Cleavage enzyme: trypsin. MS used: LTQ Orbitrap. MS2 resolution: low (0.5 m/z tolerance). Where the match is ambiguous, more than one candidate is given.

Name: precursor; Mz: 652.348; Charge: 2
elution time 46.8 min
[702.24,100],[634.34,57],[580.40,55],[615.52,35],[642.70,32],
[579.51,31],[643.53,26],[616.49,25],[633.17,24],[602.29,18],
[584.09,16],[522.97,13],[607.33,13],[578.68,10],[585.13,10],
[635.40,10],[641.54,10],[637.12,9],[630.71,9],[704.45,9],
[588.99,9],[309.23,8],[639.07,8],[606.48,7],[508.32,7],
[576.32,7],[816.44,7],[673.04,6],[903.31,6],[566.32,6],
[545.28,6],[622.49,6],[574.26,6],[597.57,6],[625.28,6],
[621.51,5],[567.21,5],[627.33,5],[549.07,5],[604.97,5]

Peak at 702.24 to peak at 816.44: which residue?
The step is 114.20; asparagine (N) has residue mass 114.04 and matches it.

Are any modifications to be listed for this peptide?
Yes, report a heavy SILAC label on R12.

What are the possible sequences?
{"ITWSNPPAQGAR[Label:13C(6)]": "99%"}

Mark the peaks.
mz,ion
702.24,y7
602.29,b5
584.09,b5-H2O
309.23,y3
508.32,y5
816.44,y8
545.28,y10^2
574.26,a5

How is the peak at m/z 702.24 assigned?
The identity of the m/z 702.24 peak is y7: the last 7 residues (PPAQGAR), charge 1+.